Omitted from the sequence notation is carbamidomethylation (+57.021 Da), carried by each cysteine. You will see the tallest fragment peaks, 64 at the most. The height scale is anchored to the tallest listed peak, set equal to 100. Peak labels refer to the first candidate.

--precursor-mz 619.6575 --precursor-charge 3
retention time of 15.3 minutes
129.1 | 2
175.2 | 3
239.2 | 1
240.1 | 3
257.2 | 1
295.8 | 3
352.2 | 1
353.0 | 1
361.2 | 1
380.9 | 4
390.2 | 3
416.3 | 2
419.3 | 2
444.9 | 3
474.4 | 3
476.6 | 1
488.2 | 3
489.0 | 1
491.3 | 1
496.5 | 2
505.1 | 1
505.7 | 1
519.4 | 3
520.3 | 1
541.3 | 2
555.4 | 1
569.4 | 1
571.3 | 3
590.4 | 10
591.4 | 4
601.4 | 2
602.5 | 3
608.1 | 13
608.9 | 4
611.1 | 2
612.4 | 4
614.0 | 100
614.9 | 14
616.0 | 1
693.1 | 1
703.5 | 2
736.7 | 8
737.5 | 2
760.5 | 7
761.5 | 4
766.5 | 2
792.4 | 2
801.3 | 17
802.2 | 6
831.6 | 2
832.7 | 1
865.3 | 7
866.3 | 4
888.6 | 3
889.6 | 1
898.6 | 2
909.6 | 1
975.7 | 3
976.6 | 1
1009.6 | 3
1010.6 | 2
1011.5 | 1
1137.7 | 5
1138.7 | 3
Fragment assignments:
175.2,y1 +R
390.2,y3 +SK
519.4,y4 +E
590.4,y5 +A
295.8,y5++
703.5,y6 +L
760.5,y7 +G
380.9,y7++
831.6,y8 +A
888.6,y9 +G
444.9,y9++
975.7,y10 +S
736.7,y15++
801.3,y16++ +E
240.1,b2-NH3
612.4,b5-NH3
766.5,b7-NH3
1009.6,b10-NH3
614.0,parent-H2O+++
520.3,y4 isotope
591.4,y5 isotope
761.5,y7 isotope
889.6,y9 isotope
976.6,y10 isotope
1010.6,b10-NH3 isotope
Likeliest peptide: QQESRPGVSGAGLAESKR, 0.99
Molecular formula: C75H129N27O28; Calculated monoisotopic mass: 1855.9500 Da; Mass error: +0.3 ppm; Protein: Uncharacterized protein (TGME49_245640, A0A125YPZ5); Organism: Toxoplasma gondii; Order not fixed by the main ion series: S4-V8, S16-K17

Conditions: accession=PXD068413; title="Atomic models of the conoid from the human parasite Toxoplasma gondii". Derived from Toxoplasma gondii. Proteins were cut into peptides with trypsin. MS instrument: Orbitrap Eclipse. Fragments were measured at unit resolution, so match them within 0.5 m/z.